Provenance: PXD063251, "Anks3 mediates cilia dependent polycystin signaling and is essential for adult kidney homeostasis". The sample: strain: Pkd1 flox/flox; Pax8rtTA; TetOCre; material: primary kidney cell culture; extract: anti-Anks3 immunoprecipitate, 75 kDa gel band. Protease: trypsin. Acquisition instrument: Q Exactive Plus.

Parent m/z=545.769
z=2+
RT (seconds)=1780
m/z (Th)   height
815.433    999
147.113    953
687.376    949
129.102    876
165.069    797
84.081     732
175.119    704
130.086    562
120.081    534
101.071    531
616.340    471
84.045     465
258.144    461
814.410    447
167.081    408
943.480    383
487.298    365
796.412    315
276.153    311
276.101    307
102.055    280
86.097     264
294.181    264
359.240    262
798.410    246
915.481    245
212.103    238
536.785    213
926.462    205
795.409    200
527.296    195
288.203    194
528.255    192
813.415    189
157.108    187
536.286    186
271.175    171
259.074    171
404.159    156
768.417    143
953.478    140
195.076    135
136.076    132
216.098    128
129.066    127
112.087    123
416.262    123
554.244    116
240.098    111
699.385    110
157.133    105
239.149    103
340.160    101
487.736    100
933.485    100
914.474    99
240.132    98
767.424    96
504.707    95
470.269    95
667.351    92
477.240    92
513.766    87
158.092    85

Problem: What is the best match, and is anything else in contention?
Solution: M[Oxidation]QQAEQALR (near certain, 99%)

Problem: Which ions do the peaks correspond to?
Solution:
815.433 y7
687.376 y6
175.119 y1
101.071 imm(Q)
616.340 y5
84.045 imm(E-H2O)
487.298 y4
276.101 b2
102.055 imm(E)
86.097 imm(L/I)
359.240 y3
798.410 y7-NH3
212.103 b2-CH4SO
926.462 y8-NH3
288.203 y2
157.108 y1-H2O
271.175 y2-NH3
259.074 b2-NH3
404.159 b3
112.087 imm(R-NH3)
340.160 b3-CH4SO
470.269 y4-NH3
513.766 p-CH4SO^2+
158.092 y1-NH3

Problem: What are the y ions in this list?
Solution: y1, y2, y3, y4, y5, y6 and y7.

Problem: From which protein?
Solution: Laminin subunit gamma-2 (Lamc2, G5E874), residues 656 to 664.